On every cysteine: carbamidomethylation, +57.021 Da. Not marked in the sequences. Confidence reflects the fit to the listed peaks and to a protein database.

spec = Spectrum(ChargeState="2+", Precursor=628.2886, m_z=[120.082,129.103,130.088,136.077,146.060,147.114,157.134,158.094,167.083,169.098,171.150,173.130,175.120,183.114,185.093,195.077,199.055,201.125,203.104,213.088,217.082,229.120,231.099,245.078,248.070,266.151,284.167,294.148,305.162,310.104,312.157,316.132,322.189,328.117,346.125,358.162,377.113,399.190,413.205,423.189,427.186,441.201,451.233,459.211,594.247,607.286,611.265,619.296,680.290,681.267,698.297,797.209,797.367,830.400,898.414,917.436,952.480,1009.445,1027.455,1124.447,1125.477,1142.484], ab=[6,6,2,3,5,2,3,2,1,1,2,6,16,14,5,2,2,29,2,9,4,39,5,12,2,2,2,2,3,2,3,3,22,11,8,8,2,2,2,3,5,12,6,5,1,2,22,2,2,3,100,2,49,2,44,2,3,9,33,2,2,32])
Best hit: LDETVSCEFR
Match probability: 0.99
Not ruled out: none found
Modified residues: only the fixed ones | Calculated mass: 1254.5551 Da | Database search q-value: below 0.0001 | Precursor neutral mass: 1254.563 Da
Peaks accounted for:
120.082	immonium F
158.094	y1-NH3
175.120	y1
201.125	a2
203.104	int(ET-CO)
213.088	int(ET-H2O)
217.082	int(DE-CO)
229.120	b2
231.099	int(ET)
245.078	int(DE)
248.070	int(SC)
305.162	y2-NH3
322.189	y2
328.117	int(DET-H2O)
346.125	int(DET)
358.162	b3
377.113	int(SCE)
399.190	y6^2
441.201	b4-H2O
451.233	y3
459.211	b4
611.265	y4
680.290	y5-H2O
681.267	y5-NH3
698.297	y5
797.367	y6
898.414	y7
1009.445	y8-H2O
1027.455	y8
1142.484	y9

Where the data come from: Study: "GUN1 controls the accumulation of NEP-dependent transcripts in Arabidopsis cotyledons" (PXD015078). Organism(s): Arabidopsis thaliana. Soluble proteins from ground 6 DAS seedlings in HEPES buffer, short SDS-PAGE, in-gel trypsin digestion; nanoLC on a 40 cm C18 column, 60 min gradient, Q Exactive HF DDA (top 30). Sample conditions: strain: Col-0; genotype: wild type; material: seedlings (cotyledons); treatment: lincomycin; time: 6 days after sowing; extract: soluble protein fraction. Cleavage enzyme: trypsin.